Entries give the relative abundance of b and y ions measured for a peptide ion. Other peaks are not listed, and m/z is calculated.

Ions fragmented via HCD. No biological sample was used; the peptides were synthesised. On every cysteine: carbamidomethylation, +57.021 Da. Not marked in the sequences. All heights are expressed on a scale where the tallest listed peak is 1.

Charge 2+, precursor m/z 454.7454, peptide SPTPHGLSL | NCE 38
110.07; 0.54 = imm(H)
132.10; 0.95 = y1
185.09; 0.64 = b2
219.13; 1.00 = y2
260.63; 0.13 = b5++
286.14; 0.14 = b3
289.14; 0.11 = b6++
332.22; 0.01 = y3
345.68; 0.11 = b7++
383.19; 0.02 = b4
389.20; 0.02 = b8++
389.24; 0.01 = y4
411.23; 0.07 = y8++
520.25; 0.04 = b5
526.30; 0.50 = y5
577.27; 0.10 = b6
623.35; 0.25 = y6
690.36; 0.07 = b7
724.40; 0.07 = y7
777.39; 0.02 = b8
821.45; 0.01 = y8

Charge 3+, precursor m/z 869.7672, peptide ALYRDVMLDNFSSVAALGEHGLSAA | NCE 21
161.09; 0.28 = y2
248.12; 0.34 = y3
596.29; 0.20 = b10++
669.83; 0.49 = b11++
684.33; 0.17 = y7
718.39; 0.16 = b6
741.35; 0.64 = y8
756.86; 0.21 = b13++
806.40; 0.28 = b14++
841.91; 0.99 = b15++
849.43; 0.23 = b7
854.44; 0.51 = y9
877.43; 0.30 = b16++
925.47; 0.51 = y10
933.97; 0.21 = b17++
962.49; 0.34 = b18++
962.51; 0.34 = b8
996.51; 0.91 = y11
1052.50; 0.15 = y21++
1077.54; 0.24 = b9
1095.58; 0.26 = y12
1180.59; 1.00 = b22++
1182.61; 0.40 = y13
1191.58; 0.24 = b10
1224.10; 0.30 = b23++
1269.64; 0.24 = y14

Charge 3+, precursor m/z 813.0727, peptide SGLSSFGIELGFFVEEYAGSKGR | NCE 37
145.06; 0.06 = b2
175.12; 0.16 = y1
232.14; 0.22 = y2
258.14; 0.71 = b3
288.17; 0.04 = y6++
345.18; 0.15 = b4
360.24; 0.12 = y3
369.70; 0.03 = y7++
432.21; 0.03 = b5
447.27; 0.11 = y4
504.29; 0.46 = y5
548.28; 0.10 = y10++
575.33; 0.59 = y6
621.81; 0.10 = y11++
695.34; 0.05 = y12++
723.85; 0.17 = y13++
738.39; 0.62 = y7
780.40; 0.11 = y14++
867.43; 0.60 = y8
878.43; 0.04 = b9
996.47; 1.00 = y9
1048.53; 0.03 = b11
1095.54; 0.63 = y10
1195.60; 0.03 = b12
1242.61; 0.69 = y11
1389.68; 0.27 = y12
1446.70; 0.74 = y13
1559.79; 0.20 = y14
1688.83; 0.04 = y15

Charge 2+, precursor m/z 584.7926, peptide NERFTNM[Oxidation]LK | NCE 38
147.11; 0.55 = y1
244.09; 0.05 = b2
260.20; 0.25 = y2
381.68; 0.14 = b6++
400.19; 0.13 = b3
407.23; 0.03 = y3
455.20; 0.12 = b7++
521.28; 0.03 = y4
547.26; 0.06 = b4
622.32; 0.04 = y5
648.31; 0.17 = b5
762.35; 1.00 = b6
769.39; 0.05 = y6
909.39; 0.23 = b7
1022.47; 0.04 = b8

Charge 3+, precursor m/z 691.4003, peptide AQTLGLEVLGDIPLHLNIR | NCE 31
175.12; 0.06 = y1
200.10; 0.70 = b2
288.20; 0.03 = y2
301.15; 0.41 = b3
326.70; 0.06 = y5++
383.24; 0.01 = y6++
402.25; 0.10 = y3
414.23; 0.04 = b4
431.77; 0.30 = y7++
471.26; 0.03 = b5
488.31; 0.22 = y8++
515.33; 0.13 = y4
545.82; 0.03 = y9++
574.33; 0.23 = y10++
584.34; 0.03 = b6
630.87; 0.26 = y11++
652.39; 0.17 = y5
680.41; 0.25 = y12++
713.38; 0.03 = b7
744.93; 0.29 = y13++
765.47; 0.05 = y6
779.44; 0.04 = b15++
801.47; 0.16 = y14++
812.45; 0.02 = b8
829.98; 0.60 = y15++
862.53; 1.00 = y7
886.53; 0.26 = y16++
937.05; 0.40 = y17++
975.61; 0.16 = y8
1090.64; 0.10 = y9
1147.66; 0.46 = y10
1260.74; 0.23 = y11
1359.81; 0.06 = y12
1488.85; 0.04 = y13

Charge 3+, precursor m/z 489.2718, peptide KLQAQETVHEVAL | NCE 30
132.10; 0.49 = y1
203.14; 0.13 = y2
242.19; 0.03 = b2
285.17; 0.01 = b5++
370.24; 0.03 = b3
400.22; 0.01 = b7++
441.28; 0.03 = b4
518.28; 0.30 = b9++
568.31; 0.02 = y5
582.80; 1.00 = b10++
632.34; 0.51 = b11++
667.86; 0.40 = b12++
698.38; 0.02 = b6
768.43; 0.02 = y7
799.43; 0.02 = b7
897.47; 0.01 = y8
898.50; 0.10 = b8